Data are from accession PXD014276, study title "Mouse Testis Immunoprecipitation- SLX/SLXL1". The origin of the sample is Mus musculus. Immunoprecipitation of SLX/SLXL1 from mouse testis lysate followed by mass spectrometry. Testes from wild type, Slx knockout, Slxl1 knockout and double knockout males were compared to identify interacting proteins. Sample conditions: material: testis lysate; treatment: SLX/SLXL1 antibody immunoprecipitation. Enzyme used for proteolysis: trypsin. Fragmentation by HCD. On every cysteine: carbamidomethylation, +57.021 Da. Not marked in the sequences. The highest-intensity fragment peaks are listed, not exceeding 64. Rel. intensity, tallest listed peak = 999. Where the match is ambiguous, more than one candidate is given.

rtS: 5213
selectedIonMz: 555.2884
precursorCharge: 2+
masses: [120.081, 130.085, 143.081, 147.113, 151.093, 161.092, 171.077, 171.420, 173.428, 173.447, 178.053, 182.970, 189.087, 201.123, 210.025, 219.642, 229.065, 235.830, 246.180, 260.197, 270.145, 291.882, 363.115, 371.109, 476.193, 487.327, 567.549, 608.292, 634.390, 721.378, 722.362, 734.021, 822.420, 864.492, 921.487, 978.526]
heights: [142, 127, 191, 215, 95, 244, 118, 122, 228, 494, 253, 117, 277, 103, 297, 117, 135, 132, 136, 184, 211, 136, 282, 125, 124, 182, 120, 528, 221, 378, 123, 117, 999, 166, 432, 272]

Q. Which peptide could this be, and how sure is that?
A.
#1 MNTEFNIIK - 99%

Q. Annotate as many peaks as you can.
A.
120.081: imm(F)
130.085: y1-NH3
147.113: y1
229.065: b2-NH3
260.197: y2
487.327: y4
634.390: y5
864.492: y7
978.526: y8

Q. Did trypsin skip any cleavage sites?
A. None were missed.

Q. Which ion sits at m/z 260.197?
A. The identity of the m/z 260.197 peak is y2: the last 2 residues (IK), charge 1+.